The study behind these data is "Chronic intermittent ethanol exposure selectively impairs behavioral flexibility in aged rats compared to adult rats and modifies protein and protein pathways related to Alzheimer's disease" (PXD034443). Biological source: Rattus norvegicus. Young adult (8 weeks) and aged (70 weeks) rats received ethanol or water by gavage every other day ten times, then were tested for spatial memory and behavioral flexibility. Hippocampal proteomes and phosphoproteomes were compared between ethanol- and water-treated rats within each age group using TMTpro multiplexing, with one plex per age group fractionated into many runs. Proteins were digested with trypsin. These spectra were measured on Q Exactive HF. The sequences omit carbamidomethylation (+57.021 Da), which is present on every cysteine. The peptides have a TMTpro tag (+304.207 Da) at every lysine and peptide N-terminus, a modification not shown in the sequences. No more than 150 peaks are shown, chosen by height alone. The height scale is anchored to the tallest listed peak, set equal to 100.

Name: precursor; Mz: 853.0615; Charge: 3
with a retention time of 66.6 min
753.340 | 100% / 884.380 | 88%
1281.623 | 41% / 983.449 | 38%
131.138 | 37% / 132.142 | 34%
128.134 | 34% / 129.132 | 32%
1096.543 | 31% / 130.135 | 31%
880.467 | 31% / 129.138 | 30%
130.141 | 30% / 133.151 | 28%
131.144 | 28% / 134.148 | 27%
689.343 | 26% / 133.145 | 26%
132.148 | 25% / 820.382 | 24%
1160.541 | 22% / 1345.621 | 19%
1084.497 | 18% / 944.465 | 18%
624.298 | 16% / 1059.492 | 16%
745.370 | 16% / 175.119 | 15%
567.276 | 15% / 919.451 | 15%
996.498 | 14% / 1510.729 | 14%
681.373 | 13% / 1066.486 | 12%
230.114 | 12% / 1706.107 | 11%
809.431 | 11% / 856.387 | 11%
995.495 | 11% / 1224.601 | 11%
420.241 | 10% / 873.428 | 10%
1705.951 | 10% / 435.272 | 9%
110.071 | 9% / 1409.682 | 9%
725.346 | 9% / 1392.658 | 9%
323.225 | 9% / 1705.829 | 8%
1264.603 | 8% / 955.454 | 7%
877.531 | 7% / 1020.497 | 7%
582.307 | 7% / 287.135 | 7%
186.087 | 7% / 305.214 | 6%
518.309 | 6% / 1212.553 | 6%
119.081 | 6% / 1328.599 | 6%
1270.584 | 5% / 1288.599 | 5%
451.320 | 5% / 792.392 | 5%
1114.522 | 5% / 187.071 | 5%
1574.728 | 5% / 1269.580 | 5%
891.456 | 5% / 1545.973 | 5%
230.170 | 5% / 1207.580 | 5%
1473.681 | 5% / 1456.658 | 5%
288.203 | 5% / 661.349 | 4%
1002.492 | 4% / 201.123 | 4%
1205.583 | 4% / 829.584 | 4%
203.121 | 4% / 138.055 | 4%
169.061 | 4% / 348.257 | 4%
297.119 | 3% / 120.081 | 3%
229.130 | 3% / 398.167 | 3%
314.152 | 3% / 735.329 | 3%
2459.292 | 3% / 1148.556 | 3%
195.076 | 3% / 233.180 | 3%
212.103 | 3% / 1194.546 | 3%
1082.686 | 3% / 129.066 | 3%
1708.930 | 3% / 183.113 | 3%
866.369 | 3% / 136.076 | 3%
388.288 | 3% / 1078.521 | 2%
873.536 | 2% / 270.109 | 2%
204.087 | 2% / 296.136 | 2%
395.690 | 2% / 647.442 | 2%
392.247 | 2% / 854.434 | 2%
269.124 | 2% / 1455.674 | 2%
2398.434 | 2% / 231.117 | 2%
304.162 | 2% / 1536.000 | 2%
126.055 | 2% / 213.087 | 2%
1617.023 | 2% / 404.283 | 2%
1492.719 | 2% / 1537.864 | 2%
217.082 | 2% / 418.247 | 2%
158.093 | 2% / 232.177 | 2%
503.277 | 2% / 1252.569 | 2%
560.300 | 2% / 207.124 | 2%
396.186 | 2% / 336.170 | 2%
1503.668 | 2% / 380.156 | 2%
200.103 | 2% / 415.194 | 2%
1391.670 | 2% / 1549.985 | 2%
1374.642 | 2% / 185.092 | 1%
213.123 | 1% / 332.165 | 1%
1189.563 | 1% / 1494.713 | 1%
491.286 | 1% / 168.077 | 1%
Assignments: 120.081 imm(F), 128.134 tag reporter, 129.132 tag reporter, 129.138 tag reporter, 130.135 tag reporter, 130.141 tag reporter, 131.138 tag reporter, 131.144 tag reporter, 132.142 tag reporter, 132.148 tag reporter, 133.145 tag reporter, 133.151 tag reporter, 134.148 tag reporter, 136.076 imm(Y), 158.093 y1-NH3+, 169.061 GE-H2O internal, 175.119 y1+, 183.113 VT-H2O internal, 186.087 QG internal, 187.071 GE internal, 200.103 AQ internal, 201.123 VT internal, 203.121 MV-CO internal, 212.103 TQ-H2O internal, 217.082 TD internal, 230.114 TQ internal, 231.117 MV internal, 269.124 TQG-H2O internal, 287.135 TQG internal, 288.203 y2+, 305.214 tag ion, 314.152 MVT-H2O internal, 332.165 MVT internal, 392.247 a1+, 415.194 TQGQ internal, 418.247 y3-NH3+, 420.241 b1+, 435.272 y3+, 503.277 b2-CH4SO+, 518.309 y4-CH4SO+, 560.300 b3-CH4SO+, 567.276 b2+, 582.307 y4+, 624.298 b3+, 681.373 y5-CH4SO+, 689.343 b4-CH4SO+, 725.346 a4+, 735.329 b4-H2O+, 745.370 y5+, 753.340 b4+, 809.431 y6-CH4SO+, 820.382 b5-CH4SO+, 856.387 a5+, 866.369 b5-H2O+, 873.428 y6+, 880.467 y7-CH4SO+, 884.380 b5+, 919.451 b6-CH4SO+, 944.465 y7+, 955.454 a6+, 983.449 b6+, 995.495 y8-CH4SO+, 1020.497 b7-CH4SO+, 1059.492 y8+, 1066.486 b7-H2O+, 1084.497 b7+, 1096.543 y9-CH4SO+, 1148.556 b8-CH4SO+, 1160.541 y9+, 1194.546 b8-H2O+, 1205.583 b9-CH4SO+, 1212.553 b8+, 1224.601 y10-CH4SO+, 1269.580 b9+, 1270.584 y10-H2O+, 1281.623 y11-CH4SO+, 1288.599 y10+, 1328.599 y11-NH3+, 1345.621 y11+, 1409.682 y12-CH4SO+, 1455.674 y12-H2O+, 1456.658 y12-NH3+, 1473.681 y12+, 1510.729 y13-CH4SO+, 1574.728 y13+
Best candidate: DM(+15.99)GEMVTQGQTDAQYM(+15.99)FLR (prob. 99%)
Monoisotopic mass: 2556.1619 Da
Intensity explained: 84%
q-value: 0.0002
Source protein: Spectrin beta chain (Sptbn1, A6JQC5)
Protein positions: 1123-1141
Species: Rattus norvegicus
Order taken from the database: none